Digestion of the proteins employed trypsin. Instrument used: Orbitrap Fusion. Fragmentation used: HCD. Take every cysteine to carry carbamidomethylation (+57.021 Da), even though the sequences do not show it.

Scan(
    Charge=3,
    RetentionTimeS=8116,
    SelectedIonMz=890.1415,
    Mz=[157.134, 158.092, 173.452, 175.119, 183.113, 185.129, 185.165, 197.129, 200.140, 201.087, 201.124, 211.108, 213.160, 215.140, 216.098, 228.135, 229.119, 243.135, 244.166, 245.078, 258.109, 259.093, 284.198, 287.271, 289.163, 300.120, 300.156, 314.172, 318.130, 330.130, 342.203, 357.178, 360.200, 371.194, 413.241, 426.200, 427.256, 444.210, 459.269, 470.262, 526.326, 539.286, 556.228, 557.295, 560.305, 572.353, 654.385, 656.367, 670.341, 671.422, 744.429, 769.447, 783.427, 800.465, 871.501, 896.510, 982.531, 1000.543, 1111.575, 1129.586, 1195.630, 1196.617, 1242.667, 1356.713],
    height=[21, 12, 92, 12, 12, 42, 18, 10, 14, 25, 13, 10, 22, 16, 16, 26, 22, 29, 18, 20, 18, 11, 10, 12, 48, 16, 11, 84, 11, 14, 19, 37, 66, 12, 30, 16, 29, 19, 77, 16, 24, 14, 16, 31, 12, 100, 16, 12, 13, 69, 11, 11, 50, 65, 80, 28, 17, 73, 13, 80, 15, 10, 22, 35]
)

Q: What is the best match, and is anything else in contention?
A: IAEIVQEISETVNLEEAEVIVAGGR [0.99]

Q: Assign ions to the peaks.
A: y1 (175.12), y3 (289.16), y4 (360.20), y5 (459.27), y6 (572.35), y7 (671.42), y8 (800.47), y9 (871.50), y10 (1000.54), y11 (1129.59), y12 (1242.67), y13 (1356.71), b2 (185.13), b3 (314.17), b4 (427.26), b5 (526.33), b6 (654.39), b7 (783.43), b8 (896.51), y1-NH3 (158.09), y10-H2O (982.53), y11-H2O (1111.58), b11-H2O (1195.63), b11-NH3 (1196.62), a2 (157.13), internal-IS-H2O (183.11), internal-IV-CO (185.17), internal-VQ-CO (200.14), internal-AE (201.09), internal-IS (201.12), internal-EV-H2O (211.11), internal-IV (213.16), internal-EI-CO (215.14), internal-VQ (228.14), internal-EV (229.12), internal-EI (243.14), internal-QE (258.11), internal-EE (259.09), internal-IVA (284.20), internal-SET-H2O (300.12), internal-AEV (300.16), internal-SET (318.13), internal-EEA (330.13), internal-EIV (342.20), internal-VQE (357.18), internal-QEI (371.19), internal-AEIV (413.24), internal-ETVN (444.21), internal-EIVQ (470.26)